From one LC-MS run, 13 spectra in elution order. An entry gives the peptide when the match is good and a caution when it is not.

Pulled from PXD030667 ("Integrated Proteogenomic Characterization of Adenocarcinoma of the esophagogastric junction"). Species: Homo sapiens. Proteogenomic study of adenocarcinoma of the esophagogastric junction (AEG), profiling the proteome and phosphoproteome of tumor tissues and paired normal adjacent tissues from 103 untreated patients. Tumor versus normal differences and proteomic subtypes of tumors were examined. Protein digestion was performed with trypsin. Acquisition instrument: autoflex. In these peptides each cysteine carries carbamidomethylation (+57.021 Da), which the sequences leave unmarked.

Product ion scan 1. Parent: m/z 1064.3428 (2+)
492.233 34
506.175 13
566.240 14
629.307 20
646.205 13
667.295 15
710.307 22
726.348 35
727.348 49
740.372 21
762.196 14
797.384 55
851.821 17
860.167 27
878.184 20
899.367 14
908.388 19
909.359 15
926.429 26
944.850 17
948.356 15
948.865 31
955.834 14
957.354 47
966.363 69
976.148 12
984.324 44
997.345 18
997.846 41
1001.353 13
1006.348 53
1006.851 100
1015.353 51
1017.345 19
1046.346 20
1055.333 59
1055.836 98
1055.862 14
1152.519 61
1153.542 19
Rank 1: ETS(ph)DS(ph)S(ph)EPEEAPHTTDR, 0.35 / ET(ph)S(ph)DS(ph)SEPEEAPHTTDR, 0.20 / ET(ph)S(ph)DSS(ph)EPEEAPHTTDR, 0.15 / ET(ph)SDS(ph)S(ph)EPEEAPHTTDR, 0.10
The fragments leave the site open.
From protein: Rab effector MyRIP (MYRIP, Q8NFW9); Measured neutral mass: 2126.671 Da
Ion assignments (top candidate):
- 1055.836: precursor-NH3 2+
- 1152.519: y10
- 1055.333: precursor-H2O 2+
- 797.384: y7
- 1015.353: precursor-H3PO4 2+
- 726.348: y6
- 492.233: y4
- 926.429: y8
- 878.184: b7-H3PO4
- 629.307: y5
- 976.148: b7

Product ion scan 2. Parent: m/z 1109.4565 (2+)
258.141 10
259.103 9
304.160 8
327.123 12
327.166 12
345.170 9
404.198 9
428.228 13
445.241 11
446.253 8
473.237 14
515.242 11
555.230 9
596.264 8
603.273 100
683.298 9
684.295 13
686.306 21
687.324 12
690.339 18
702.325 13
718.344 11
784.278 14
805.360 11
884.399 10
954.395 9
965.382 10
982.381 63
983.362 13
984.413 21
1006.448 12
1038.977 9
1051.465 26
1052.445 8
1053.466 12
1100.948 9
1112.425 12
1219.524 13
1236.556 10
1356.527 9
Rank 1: TNSGISSASGGSTEPTT(ph)PDSER, 0.85
From protein: Ral GTPase-activating protein subunit beta (RALGAPB, Q86X10); Measured neutral mass: 2216.898 Da
Ion assignments:
- 603.273: y5
- 982.381: y8
- 686.306: y6-H3PO4
- 690.339: a8
- 473.237: b5
- 784.278: y6
- 1219.524: b14-NH3
- 1006.448: b12
- 805.360: b9
- 718.344: b8
- 445.241: a5
- 884.399: y8-H3PO4
- 1236.556: b14
- 259.103: NSG internal
- 1100.948: precursor-NH3 2+
- 1356.527: y12
- 304.160: y2

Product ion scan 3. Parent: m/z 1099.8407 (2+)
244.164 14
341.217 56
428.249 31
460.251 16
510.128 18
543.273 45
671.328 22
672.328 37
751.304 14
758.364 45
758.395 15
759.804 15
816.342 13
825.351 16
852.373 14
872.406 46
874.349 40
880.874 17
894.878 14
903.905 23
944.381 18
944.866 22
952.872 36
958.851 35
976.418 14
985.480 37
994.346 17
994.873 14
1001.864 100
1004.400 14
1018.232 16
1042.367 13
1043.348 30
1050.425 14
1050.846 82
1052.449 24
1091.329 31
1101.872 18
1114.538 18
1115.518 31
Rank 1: S(ph)ASS(ph)DT(ph)S(ph)EELNSQDSPPK, 0.25 / SAS(ph)S(ph)DT(ph)S(ph)EELNSQDSPPK, 0.25 / S(ph)AS(ph)SDT(ph)S(ph)EELNSQDSPPK, 0.25 / S(ph)AS(ph)S(ph)DTS(ph)EELNSQDSPPK, 0.10
The fragments leave the site open.
From protein: Na(+)/H(+) exchange regulatory cofactor NHE-RF1 (NHERF1, O14745); Measured neutral mass: 2197.667 Da
Ion assignments (top candidate):
- 1050.846: precursor-H3PO4 2+
- 341.217: y3
- 872.406: y8
- 758.364: y7
- 543.273: y5
- 985.480: y9
- 428.249: y4
- 1091.329: precursor-NH3 2+
- 671.328: y6
- 1114.538: y10
- 244.164: y2

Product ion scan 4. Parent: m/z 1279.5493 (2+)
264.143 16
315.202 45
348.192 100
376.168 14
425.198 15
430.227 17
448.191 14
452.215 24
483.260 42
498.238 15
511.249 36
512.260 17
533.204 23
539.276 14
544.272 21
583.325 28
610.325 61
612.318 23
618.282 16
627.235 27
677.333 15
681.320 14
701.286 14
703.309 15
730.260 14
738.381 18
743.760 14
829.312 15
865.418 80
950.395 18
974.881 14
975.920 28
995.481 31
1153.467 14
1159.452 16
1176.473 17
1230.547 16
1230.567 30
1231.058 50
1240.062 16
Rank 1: LAYYVQEQDSGQSGS(ph)PSHNDPAK, 0.90 / LAYYVQEQDSGQS(ph)GSPSHNDPAK, 0.05
The fragments leave the site open.
From protein: Nuclear factor 1 B-type (NFIB, O00712); Measured neutral mass: 2557.084 Da
Ion assignments (top candidate):
- 348.192: b3
- 865.418: y8
- 610.325: b5
- 1231.058: precursor-H3PO4 2+ isotope
- 315.202: y3
- 483.260: a4
- 511.249: b4
- 995.481: b8
- 1230.567: precursor-H3PO4 2+
- 544.272: y5
- 738.381: b6
- 430.227: y4
- 1176.473: y11
- 1159.452: y11-NH3
- 974.881: y18 2+
- 681.320: y6

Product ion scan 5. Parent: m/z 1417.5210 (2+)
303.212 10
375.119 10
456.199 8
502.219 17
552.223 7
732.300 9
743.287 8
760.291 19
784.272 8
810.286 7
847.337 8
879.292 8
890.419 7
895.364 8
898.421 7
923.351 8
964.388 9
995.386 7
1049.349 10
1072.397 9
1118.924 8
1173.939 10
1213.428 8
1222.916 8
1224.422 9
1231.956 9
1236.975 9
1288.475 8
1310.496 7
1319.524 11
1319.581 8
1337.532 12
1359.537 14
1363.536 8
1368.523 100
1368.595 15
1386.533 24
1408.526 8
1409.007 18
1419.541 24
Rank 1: SIGDEEEYDTDEIDSSSM(ox)S(ph)DDDRK, 0.30 / SIGDEEEYDTDEIDSSS(ph)M(ox)SDDDRK, 0.15 / SIGDEEEYDTDEIDS(ph)SSM(ox)SDDDRK, 0.05 / SIGDEEEYDTDEIDSS(ph)SM(ox)SDDDRK, 0.05
The fragments leave the site open.
Measured neutral mass: 2833.027 Da
Ion assignments (top candidate):
- 1368.523: precursor-H3PO4 2+
- 760.291: b7
- 1049.349: y8
- 303.212: y2
- 732.300: a7
- 1222.916: y20-NH3 2+
- 923.351: b8
- 895.364: a8

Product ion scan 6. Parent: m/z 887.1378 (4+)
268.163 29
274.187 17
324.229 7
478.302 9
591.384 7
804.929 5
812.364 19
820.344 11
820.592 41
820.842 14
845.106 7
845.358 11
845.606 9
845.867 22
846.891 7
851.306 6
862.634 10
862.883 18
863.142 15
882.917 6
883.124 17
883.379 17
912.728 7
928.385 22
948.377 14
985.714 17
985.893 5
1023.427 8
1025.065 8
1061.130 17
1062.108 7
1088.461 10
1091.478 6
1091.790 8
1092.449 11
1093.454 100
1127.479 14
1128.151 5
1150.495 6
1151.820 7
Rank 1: PAVPLLNS(ph)NNEKMSDPNMEANSHYGHNDDVR, 0.30 / PAVPLLNSNNEKMS(ph)DPNMEANSHYGHNDDVR, 0.25
The fragments leave the site open.
Measured neutral mass: 3544.522 Da
Ion assignments (top candidate):
- 1093.454: y28 3+
- 820.592: y28 4+ isotope
- 268.163: b3
- 928.385: y16 2+
- 845.867: b15 2+
- 812.364: y7
- 862.883: precursor-H3PO4 4+ isotope
- 274.187: y2
- 985.714: y25 3+
- 863.142: precursor-H3PO4 4+ 2nd isotope
- 820.842: y28 4+ 2nd isotope
- 820.344: y28 4+
- 845.358: y29 4+ isotope
- 862.634: precursor-H3PO4 4+
- 845.606: y29 4+ 2nd isotope
- 478.302: b5
- 1023.427: y26 3+
- 591.384: b6
- 845.106: y29 4+
- 324.229: PLL internal
- 1150.495: y20-NH3 2+
- 985.893: y17 2+

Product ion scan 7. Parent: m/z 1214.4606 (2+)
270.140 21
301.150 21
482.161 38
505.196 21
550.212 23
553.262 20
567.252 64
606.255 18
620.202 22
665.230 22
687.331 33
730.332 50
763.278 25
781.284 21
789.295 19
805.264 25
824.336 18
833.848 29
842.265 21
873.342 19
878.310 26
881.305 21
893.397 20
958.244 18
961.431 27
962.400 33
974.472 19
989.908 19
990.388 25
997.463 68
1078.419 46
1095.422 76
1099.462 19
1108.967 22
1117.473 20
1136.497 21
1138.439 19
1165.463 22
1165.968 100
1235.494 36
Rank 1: S(ph)LSNSNPDISGT(ph)PTS(ph)PDDEVR, 0.25 / SLS(ph)NSNPDISGT(ph)PTS(ph)PDDEVR, 0.15 / S(ph)LSNSNPDIS(ph)GTPTS(ph)PDDEVR, 0.10 / SLSNS(ph)NPDISGT(ph)PTS(ph)PDDEVR, 0.10
The fragments leave the site open.
Measured neutral mass: 2426.907 Da
Ion assignments (top candidate):
- 1095.422: b10
- 997.463: b10-H3PO4
- 730.332: y6
- 1078.419: b10-NH3
- 482.161: b4
- 1235.494: b12-H3PO4
- 878.310: b8-NH3
- 763.278: b7-NH3
- 990.388: b9-H2O
- 665.230: b6-H2O
- 1165.463: precursor-H3PO4 2+
- 270.140: b3-H3PO4
- 873.342: y15 2+
- 824.336: y15-H3PO4 2+

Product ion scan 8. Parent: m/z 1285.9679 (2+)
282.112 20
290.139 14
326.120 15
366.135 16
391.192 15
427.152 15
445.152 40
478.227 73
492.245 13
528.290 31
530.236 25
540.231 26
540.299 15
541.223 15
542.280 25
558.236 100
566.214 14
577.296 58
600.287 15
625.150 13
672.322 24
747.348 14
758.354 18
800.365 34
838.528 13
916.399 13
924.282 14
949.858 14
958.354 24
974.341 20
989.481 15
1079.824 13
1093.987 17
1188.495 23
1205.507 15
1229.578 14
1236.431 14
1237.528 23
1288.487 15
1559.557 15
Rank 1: EEDALLENGS(ph)QSN(deam)ES(ph)DDVSTDR, 0.25 / EEDALLEN(deam)GS(ph)QSNES(ph)DDVSTDR, 0.20 / EEDALLENGS(ph)QSNES(ph)DDVSTDR isolated at M+1, 0.15 / EEDALLENGSQS(ph)NES(ph)DDVSTDR isolated at M+1, 0.15
Measured neutral mass: 2569.921 Da
Ion assignments (top candidate):
- 558.236: b5
- 478.227: y4
- 577.296: y5
- 445.152: b4
- 800.365: b7
- 540.231: b5-H2O
- 958.354: y17-H3PO4 2+
- 974.341: y8
- 1559.557: y14-H3PO4
- 391.192: y3
- 427.152: b4-H2O

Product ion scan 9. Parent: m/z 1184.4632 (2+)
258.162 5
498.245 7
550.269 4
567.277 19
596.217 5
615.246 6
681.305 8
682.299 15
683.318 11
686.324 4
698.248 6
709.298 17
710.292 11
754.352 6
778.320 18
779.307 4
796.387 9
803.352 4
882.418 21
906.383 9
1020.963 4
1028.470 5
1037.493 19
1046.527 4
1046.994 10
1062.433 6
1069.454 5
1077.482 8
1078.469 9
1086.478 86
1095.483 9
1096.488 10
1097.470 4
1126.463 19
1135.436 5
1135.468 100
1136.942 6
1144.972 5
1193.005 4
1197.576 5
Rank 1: RTGS(ph)NIS(ph)GAS(ph)SDISLDEQYK, 0.30 / RTGS(ph)NIS(ph)GASS(ph)DISLDEQYK, 0.20 / RT(ph)GSNIS(ph)GAS(ph)SDISLDEQYK, 0.20 / RT(ph)GSNIS(ph)GASS(ph)DISLDEQYK, 0.15
The fragments leave the site open.
From protein: Oxysterol-binding protein 1 (OSBP, P22059); Measured neutral mass: 2366.912 Da
Ion assignments (top candidate):
- 1135.468: precursor-H3PO4 2+
- 882.418: y7
- 567.277: y4
- 778.320: b7-H3PO4
- 709.298: b6
- 682.299: y5
- 906.383: b9-H3PO4
- 681.305: a6
- 498.245: b5-H3PO4
- 1062.433: b19-H3PO4 2+
- 596.217: b5
- 1197.576: y10

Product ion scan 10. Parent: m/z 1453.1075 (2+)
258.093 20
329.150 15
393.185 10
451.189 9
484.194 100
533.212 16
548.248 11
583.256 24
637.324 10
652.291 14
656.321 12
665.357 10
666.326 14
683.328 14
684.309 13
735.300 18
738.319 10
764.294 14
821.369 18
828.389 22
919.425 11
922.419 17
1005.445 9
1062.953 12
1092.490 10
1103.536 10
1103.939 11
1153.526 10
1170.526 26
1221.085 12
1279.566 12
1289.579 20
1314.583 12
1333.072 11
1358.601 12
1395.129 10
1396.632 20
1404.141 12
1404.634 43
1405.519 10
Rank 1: GSSPASPVYS(ph)SSDTVACHLTHTVPCAH, 0.20 / GSSPASPVYSSS(ph)DTVACHLTHTVPCAH, 0.20 / GSSPASPVYSS(ph)SDTVACHLTHTVPCAH, 0.15 / GSSPASPVYSSSDT(ph)VACHLTHTVPCAH, 0.15
The fragments leave the site open.
Measured neutral mass: 2904.200 Da
Ion assignments (top candidate):
- 484.194: y4
- 1404.634: b15-H3PO4
- 583.256: y5
- 828.389: b9-H2O
- 821.369: y7
- 922.419: y8
- 329.150: b4
- 683.328: b8
- 684.309: y6
- 1314.583: y11-H2O
- 1062.953: y19-H3PO4 2+
- 1404.141: precursor-H3PO4 2+

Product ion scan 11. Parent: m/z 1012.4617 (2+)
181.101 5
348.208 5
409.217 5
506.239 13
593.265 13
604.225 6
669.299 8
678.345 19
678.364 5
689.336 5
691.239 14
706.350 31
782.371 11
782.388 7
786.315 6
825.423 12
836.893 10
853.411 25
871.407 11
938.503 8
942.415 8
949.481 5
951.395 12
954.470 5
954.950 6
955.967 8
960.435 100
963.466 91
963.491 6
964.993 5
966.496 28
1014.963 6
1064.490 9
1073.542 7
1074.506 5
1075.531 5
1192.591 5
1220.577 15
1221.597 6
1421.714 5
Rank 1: ALS(ph)HDSIFIPESGQDATR, 0.65 / ALSHDS(ph)IFIPESGQDATR, 0.25
The fragments leave the site open.
From protein: CRACD-like protein (CRACDL, Q6NV74); Measured neutral mass: 2022.909 Da
Ion assignments (top candidate):
- 960.435: y9
- 963.466: precursor-H3PO4 2+
- 706.350: b7-H3PO4
- 966.496: b9-H3PO4
- 853.411: b8-H3PO4
- 1220.577: y11
- 691.239: b6
- 506.239: b5-H3PO4
- 593.265: b6-H3PO4
- 951.395: b8
- 871.407: y16-H3PO4 2+
- 836.893: y15 2+
- 1064.490: b9
- 942.415: y9-H2O
- 1073.542: y10
- 786.315: b7-H2O
- 1192.591: b11-H3PO4

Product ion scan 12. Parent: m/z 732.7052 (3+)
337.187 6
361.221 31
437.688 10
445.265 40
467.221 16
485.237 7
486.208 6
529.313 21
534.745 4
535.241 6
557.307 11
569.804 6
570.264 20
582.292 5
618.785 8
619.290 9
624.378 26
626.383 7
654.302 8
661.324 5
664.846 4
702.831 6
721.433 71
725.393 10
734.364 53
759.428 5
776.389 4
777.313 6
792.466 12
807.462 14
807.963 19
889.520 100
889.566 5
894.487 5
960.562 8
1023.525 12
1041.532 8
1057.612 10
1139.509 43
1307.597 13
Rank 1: S(ph)LNSTPPPPPAPAPAPPPALAR, 0.50 / SLNST(ph)PPPPPAPAPAPPPALAR, 0.25 / SLNS(ph)TPPPPPAPAPAPPPALAR, 0.15
The fragments leave the site open.
From protein: Epidermal growth factor receptor kinase substrate 8-like protein 1 (EPS8L1, Q8TE68); Measured neutral mass: 2195.094 Da
Ion assignments (top candidate):
- 889.520: y9
- 721.433: y7
- 1139.509: b11
- 445.265: y9 2+
- 361.221: y7 2+
- 624.378: y6
- 529.313: y11 2+
- 807.963: y17 2+ isotope
- 807.462: y17 2+
- 1307.597: b13
- 792.466: y8
- 557.307: PPPPPA internal
- 1057.612: y11
- 960.562: y10
- 1041.532: b11-H3PO4
- 485.237: b5-H3PO4
- 777.313: b7
- 337.187: PAPA internal
- 582.292: b6-H3PO4
- 776.389: b8-H3PO4

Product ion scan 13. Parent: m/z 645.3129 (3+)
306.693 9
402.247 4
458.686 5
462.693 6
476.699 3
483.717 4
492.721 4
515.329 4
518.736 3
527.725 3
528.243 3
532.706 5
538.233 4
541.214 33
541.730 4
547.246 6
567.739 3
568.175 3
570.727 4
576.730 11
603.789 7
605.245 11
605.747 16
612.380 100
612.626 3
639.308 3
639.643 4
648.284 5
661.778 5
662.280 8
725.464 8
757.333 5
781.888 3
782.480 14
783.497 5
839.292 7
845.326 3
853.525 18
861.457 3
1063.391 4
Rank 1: PSSREDS(ph)LEAGLPLQVR, 0.35 / PS(ph)SREDSLEAGLPLQVR, 0.30 / PSS(ph)REDSLEAGLPLQVR, 0.30
The fragments leave the site open.
From protein: Chromogranin-A (CHGA, P10645); Measured neutral mass: 1932.917 Da
Ion assignments (top candidate):
- 612.380: y5
- 541.214: b9 2+
- 853.525: y8
- 605.747: b11 2+ isotope
- 782.480: y7
- 605.245: b11 2+
- 576.730: b10 2+
- 306.693: y5 2+
- 725.464: y6
- 839.292: b7
- 532.706: b9-NH3 2+
- 661.778: b12 2+
- 639.643: precursor-NH3 3+
- 402.247: y3
- 1063.391: b9-H2O
- 515.329: y4
- 476.699: b8 2+
- 639.308: precursor-H2O 3+
- 568.175: REDS(ph) internal
- 781.888: b15-H3PO4 2+